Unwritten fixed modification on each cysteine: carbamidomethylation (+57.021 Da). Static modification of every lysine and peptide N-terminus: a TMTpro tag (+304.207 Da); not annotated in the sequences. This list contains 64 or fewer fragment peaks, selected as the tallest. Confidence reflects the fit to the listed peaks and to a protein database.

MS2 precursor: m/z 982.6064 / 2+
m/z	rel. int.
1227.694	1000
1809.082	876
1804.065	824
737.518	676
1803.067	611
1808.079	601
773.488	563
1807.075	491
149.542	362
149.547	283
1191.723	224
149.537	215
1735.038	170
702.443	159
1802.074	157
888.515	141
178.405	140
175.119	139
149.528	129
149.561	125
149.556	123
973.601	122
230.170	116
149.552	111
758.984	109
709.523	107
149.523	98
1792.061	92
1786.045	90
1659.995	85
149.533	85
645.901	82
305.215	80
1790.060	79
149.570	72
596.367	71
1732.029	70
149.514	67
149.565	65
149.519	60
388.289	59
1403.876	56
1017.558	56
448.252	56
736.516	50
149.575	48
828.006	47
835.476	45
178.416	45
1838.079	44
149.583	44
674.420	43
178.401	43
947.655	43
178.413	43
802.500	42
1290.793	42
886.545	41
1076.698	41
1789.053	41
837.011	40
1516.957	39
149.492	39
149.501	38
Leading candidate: KPIEDVLLSSVR (very strong)
Calculated monoisotopic mass: 1963.1963 Da
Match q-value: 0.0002
Organism: Homo sapiens
Peak assignments: y1 = 175.119; y4 = 448.252; y6 = 674.420; y7 = 773.488; y8 = 888.515; y9 = 1017.558; y11 = 1227.694; b1 = 737.518; b3 = 947.655; b4 = 1076.698; b5 = 1191.723; b6 = 1290.793; b6++ = 645.901; b7 = 1403.876; b7++ = 702.443; b8 = 1516.957; b8++ = 758.984; b9++ = 802.500; b10-H2O++ = 837.011; b11-H2O++ = 886.545; a1 = 709.523; parent-H2O++ = 973.601; tag ion = 305.215

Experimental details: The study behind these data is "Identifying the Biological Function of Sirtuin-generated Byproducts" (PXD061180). The specimen is from Homo sapiens. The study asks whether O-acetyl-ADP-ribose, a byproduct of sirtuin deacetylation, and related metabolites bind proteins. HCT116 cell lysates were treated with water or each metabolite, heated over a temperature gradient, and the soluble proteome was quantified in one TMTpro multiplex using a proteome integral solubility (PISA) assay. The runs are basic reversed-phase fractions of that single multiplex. Experimental condition: strain: HCT116; material: cell lysate; extract: soluble fraction after 48-58 °C heat gradient; multiplexed treatments: water control, O-acetyl-ADP-ribose, ADP-ribose, nicotinamide, NAD, AMP (1 mM each). Proteins were proteolysed with trypsin. The instrument was Orbitrap Fusion Lumos, and the fragmentation method was HCD.